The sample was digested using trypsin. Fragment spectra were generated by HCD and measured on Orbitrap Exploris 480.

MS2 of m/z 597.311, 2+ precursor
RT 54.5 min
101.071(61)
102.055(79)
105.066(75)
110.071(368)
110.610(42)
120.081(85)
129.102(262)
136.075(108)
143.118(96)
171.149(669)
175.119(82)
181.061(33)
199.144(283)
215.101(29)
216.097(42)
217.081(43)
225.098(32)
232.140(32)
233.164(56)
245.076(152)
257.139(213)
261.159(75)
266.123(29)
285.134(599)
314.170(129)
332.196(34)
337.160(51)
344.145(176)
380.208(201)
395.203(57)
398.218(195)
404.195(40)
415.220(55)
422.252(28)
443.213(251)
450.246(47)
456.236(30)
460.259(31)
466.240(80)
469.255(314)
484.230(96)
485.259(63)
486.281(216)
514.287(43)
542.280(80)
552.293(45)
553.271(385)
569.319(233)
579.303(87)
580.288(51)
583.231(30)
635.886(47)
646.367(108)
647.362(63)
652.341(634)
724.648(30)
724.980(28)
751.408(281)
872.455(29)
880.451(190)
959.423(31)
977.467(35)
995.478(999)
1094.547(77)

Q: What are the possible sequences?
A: VVDEVVSAYGR, 99%

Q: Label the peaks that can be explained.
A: 102.055 is Imm-E, 136.075 is Imm-Y, 171.149 is a2, 175.119 is y1, 199.144 is b2, 215.101 is int(VD), 217.081 is int(DE-28), 232.140 is y2, 245.076 is int(DE), 314.170 is b3, 344.145 is int(VDE), 395.203 is y3, 415.220 is a4, 443.213 is b4, 466.240 is y4, 514.287 is a5, 542.280 is b5, 553.271 is y5, 652.341 is y6, 751.408 is y7, 880.451 is y8, 977.467 is y9-18, 995.478 is y9, 1094.547 is y10

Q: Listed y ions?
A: y1, y2, y3, y4, y5, y6, y7, y8, y9 and y10.

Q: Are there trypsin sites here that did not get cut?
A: Count: 0.

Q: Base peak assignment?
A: Ion: y9. m/z: 995.478. Corresponds to the last 9 residues (DEVVSAYGR), charge 1+.